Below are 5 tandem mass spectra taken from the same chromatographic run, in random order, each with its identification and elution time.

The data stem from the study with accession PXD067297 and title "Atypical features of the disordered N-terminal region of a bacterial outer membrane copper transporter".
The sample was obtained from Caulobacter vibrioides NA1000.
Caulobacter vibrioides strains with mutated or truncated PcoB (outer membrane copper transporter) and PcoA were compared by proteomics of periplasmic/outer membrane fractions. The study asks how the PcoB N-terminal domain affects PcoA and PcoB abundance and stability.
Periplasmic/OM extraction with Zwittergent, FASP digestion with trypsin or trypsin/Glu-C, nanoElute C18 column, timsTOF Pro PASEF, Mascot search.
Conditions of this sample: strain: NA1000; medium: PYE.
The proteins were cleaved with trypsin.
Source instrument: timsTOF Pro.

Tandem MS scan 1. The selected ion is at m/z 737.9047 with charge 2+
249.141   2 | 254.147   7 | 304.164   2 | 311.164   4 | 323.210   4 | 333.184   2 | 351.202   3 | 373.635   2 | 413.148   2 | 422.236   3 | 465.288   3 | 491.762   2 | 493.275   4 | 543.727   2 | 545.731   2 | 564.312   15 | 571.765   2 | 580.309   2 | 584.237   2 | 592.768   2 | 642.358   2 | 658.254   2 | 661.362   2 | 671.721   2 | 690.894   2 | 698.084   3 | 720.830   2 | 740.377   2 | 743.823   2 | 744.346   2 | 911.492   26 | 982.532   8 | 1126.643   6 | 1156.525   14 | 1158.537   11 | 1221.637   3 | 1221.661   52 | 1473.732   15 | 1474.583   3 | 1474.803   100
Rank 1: PGVPAAAPATPEIQR
Confidence in the match: almost certain
Peaks accounted for:
y5 642.358
y8 911.492
y9 982.532
y9++ 491.762
y12 1221.661
b3 254.147
b4 351.202
b5 422.236
b6 493.275
b7 564.312
b8 661.362
precursor 1474.803
Recorded at 27.6 min

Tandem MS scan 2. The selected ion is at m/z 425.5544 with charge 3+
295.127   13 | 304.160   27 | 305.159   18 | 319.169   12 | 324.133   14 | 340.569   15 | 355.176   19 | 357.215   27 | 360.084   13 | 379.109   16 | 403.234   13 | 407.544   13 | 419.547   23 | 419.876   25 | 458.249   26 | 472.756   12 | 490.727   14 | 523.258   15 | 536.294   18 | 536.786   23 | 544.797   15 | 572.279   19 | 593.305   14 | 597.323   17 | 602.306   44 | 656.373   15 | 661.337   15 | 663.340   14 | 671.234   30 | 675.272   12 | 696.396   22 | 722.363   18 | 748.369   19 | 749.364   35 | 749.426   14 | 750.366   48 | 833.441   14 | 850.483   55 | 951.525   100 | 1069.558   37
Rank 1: ADHTHVRPWR
Confidence in the match: almost certain
Peaks accounted for:
y3 458.249
y5++ 357.215
y6 850.483
y7 951.525
y8++ 544.797
y9++ 602.306
b3 324.133
y4-NH3 597.323
y5-NH3 696.396
y6-NH3 833.441
y8-NH3++ 536.294
y9-H2O++ 593.305
precursor-H2O+++ 419.547
precursor-NH3+++ 419.876
Recorded at 11.7 min

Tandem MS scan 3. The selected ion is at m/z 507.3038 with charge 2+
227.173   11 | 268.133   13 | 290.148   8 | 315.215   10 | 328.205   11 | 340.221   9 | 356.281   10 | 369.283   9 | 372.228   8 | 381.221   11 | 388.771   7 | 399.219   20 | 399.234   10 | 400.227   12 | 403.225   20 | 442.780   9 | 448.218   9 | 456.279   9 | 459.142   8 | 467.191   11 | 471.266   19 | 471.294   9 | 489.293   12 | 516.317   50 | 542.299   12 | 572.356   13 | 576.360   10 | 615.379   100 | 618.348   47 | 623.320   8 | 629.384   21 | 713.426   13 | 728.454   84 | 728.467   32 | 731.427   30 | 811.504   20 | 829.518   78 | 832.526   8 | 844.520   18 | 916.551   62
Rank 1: PSTLVLLDR
Confidence in the match: almost certain
Peaks accounted for:
y2 290.148
y3 403.225
y4 516.317
y5 615.379
y6 728.467
y7 829.518
y8 916.551
b4 399.219
y7-H2O 811.504
b3-H2O 268.133
b4-H2O 381.221
Recorded at 36.5 min

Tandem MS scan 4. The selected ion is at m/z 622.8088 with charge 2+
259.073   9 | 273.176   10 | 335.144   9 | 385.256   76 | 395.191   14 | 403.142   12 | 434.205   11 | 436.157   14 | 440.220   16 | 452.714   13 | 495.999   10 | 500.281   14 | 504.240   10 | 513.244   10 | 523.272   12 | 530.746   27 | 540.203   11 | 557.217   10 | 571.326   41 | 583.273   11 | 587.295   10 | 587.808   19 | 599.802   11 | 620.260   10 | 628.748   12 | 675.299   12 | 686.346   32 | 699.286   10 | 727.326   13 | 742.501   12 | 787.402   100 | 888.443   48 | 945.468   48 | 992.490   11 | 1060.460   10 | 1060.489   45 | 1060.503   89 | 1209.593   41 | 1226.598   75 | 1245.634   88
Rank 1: ALN(deam)GTTDADPIR
Confidence in the match: almost certain
Peaks accounted for:
y3 385.256
y4 500.281
y5 571.326
y6 686.346
y7 787.402
y8 888.443
y9 945.468
y10 1060.489
y10++ 530.746
y11++ 587.295
b5-H2O 440.220
b8-H2O 727.326
Recorded at 23.9 min

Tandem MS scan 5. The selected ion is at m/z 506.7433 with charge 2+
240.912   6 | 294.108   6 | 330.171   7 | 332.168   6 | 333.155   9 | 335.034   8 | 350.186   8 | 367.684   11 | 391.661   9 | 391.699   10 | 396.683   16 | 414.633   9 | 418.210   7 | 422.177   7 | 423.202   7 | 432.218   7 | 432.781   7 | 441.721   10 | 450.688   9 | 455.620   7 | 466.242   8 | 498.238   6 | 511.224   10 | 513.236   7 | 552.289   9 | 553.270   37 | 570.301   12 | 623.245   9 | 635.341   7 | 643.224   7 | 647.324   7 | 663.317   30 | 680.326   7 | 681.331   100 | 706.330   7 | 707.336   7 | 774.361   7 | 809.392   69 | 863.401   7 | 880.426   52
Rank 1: AVHTGSQQAN
Confidence in the match: highly likely
Peaks accounted for:
b5 466.242
b6 553.270
b7 681.331
b8 809.392
b9 880.426
b7-H2O 663.317
b7-H2O++ 332.168
b8-NH3++ 396.683
b9-NH3 863.401
precursor-NH3++ 498.238
Recorded at 3.6 min